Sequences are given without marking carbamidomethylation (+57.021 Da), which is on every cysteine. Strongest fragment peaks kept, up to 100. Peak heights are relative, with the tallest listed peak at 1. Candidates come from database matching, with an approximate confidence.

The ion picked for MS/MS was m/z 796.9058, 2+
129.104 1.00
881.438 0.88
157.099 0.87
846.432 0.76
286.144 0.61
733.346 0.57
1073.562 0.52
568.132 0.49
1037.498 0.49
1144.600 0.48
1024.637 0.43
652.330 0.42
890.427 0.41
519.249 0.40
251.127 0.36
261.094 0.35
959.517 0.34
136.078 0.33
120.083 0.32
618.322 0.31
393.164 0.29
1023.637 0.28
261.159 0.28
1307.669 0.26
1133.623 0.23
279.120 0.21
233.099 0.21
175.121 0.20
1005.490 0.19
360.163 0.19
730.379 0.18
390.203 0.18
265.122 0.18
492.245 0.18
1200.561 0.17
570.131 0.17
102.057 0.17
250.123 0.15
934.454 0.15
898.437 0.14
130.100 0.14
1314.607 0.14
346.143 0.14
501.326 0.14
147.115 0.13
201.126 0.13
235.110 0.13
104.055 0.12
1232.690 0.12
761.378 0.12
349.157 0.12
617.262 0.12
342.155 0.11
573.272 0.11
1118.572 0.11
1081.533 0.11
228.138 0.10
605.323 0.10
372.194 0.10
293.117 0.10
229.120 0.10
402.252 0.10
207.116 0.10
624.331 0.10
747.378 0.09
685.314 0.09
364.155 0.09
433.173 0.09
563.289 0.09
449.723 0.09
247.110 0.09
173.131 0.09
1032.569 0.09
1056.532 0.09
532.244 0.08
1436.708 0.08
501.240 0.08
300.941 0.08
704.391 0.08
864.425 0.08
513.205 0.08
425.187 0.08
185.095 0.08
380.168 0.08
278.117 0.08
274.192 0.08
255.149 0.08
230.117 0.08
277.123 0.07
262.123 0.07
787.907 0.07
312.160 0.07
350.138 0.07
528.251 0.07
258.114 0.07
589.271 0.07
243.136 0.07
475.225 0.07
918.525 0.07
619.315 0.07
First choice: GVEYANLLDVEENK
Probability: 99%
Modifications: none; Monoisotopic mass: 1591.7730 Da; Matched intensity: 40%; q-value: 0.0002; Organism: Brochothrix thermosphacta; Observed mass: 1591.797 Da; Order not shown by the fragments: G1-V2
Annotated peaks: y1 = 147.115, y2 = 261.159, y3 = 390.203, y4 = 519.249, y5 = 618.322, y6 = 733.346, y7 = 846.432, y8 = 959.517, y9 = 1073.562, y10 = 1144.600, y11 = 1307.669, y12 = 1436.708, b2 = 157.099, b3 = 286.144, b7 = 747.378, y3-H2O = 372.194, y4-H2O = 501.240, b6-NH3 = 617.262, a2 = 129.104, internal-EYA-H2O = 346.143, internal-YAN = 349.157, internal-EYA = 364.155, imm E = 102.057, imm Y = 136.078

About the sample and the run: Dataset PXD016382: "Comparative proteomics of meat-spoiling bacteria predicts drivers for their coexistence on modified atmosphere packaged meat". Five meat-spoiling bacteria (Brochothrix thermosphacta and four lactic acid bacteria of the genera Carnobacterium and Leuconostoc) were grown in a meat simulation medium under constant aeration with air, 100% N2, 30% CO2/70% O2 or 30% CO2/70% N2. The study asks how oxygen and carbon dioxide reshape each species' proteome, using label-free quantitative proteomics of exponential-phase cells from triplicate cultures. Recorded for this sample: material: bacterial cells; medium: meat simulation medium; time: exponential growth phase. enzyme=trypsin. Instrument: Q Exactive HF-X; fragmentation: HCD.